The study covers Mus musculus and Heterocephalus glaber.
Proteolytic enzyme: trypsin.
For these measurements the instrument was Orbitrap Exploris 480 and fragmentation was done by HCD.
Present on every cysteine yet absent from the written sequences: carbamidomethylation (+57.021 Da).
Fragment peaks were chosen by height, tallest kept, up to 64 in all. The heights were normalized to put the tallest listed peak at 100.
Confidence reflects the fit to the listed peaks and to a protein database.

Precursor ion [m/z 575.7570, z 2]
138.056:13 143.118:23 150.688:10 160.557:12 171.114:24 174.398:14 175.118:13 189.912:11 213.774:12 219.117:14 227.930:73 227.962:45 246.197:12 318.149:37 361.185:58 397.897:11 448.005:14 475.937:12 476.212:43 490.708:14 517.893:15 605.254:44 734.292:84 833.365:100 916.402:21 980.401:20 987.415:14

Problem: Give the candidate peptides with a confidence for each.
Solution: VAM(ox)VEEN(deam)GER (confident)

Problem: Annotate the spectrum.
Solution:
ion	m/z
a2	143.12
b2	171.11
y1	175.12
b3	318.15
y3	361.19
y4	476.21
y8++	490.71
y5	605.25
y6	734.29
y7	833.37
y8-CH4SO	916.40
y8	980.40

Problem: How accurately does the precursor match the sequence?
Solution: The calculated m/z is 575.7559, so the error is +1.9 ppm.

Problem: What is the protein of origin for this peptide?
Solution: NudC domain-containing protein 3 (Nudcd3, Q8R1N4, Mus musculus), residues 228 to 237.

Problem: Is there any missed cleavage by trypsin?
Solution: Missed sites: 0.

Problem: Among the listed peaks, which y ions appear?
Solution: y1, y3, y4, y5, y6, y7 and y8.